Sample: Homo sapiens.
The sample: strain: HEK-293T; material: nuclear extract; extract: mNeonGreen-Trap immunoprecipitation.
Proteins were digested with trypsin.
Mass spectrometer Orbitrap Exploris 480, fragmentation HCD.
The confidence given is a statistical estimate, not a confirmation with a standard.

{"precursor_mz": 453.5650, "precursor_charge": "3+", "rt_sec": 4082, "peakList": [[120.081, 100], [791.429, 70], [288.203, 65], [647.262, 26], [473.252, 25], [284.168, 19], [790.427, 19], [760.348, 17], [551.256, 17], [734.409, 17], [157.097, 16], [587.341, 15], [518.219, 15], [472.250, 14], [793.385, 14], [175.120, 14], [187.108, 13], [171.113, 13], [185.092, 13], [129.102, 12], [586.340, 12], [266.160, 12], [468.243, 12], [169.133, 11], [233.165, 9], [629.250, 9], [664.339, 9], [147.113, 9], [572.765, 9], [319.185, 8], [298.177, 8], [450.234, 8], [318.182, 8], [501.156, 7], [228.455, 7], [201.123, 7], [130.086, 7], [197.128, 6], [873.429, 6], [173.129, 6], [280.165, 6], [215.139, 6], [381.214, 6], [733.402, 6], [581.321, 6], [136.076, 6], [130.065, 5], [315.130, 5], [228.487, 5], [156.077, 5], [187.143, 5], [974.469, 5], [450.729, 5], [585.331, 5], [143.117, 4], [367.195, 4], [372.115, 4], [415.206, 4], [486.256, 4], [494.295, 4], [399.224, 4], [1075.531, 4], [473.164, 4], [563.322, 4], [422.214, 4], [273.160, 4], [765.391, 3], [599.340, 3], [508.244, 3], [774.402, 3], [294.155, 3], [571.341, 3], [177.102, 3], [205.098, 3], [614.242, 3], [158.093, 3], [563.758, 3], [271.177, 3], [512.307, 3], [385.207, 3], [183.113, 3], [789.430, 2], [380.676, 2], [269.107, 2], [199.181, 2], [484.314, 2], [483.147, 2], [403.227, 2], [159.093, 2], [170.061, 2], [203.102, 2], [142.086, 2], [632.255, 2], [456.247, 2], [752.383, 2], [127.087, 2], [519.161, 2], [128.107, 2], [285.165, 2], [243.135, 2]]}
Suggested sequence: SPVTTLLECMHK (near certain)
Mods: none
Molecular formula: C58H99N15O18S2
Calculated monoisotopic mass: 1357.6734 Da
Precursor error: -0.2 ppm
Bonds covered: 9 of 11
Protein match: Double-stranded RNA-specific adenosine deaminase (ADAR, P55265)
Protein's organism: Homo sapiens
Measured neutral mass: 1357.673 Da
What each peak is: {"647.262": "y(5)", "284.168": "y(2)", "760.348": "y(6)", "157.097": "a(2)", "518.219": "y(4)", "185.092": "b(2)", "129.102": "y(1)-H2O", "266.160": "y(2)-H2O", "468.243": "b(5)-H2O", "629.250": "y(5)-H2O", "147.113": "y(1)", "298.177": "PVT internal", "501.156": "ECMH internal", "130.086": "y(1)-NH3", "873.429": "y(7)", "280.165": "PVT-H2O internal", "581.321": "b(6)-H2O", "315.130": "y(5)-H2O++", "974.469": "y(8)", "367.195": "b(4)-H2O", "372.115": "CMH internal", "415.206": "y(3)", "486.256": "b(5)", "399.224": "PVTT internal", "599.340": "b(6)", "571.341": "a(6)", "512.307": "PVTTL internal", "385.207": "b(4)", "380.676": "y(6)++"}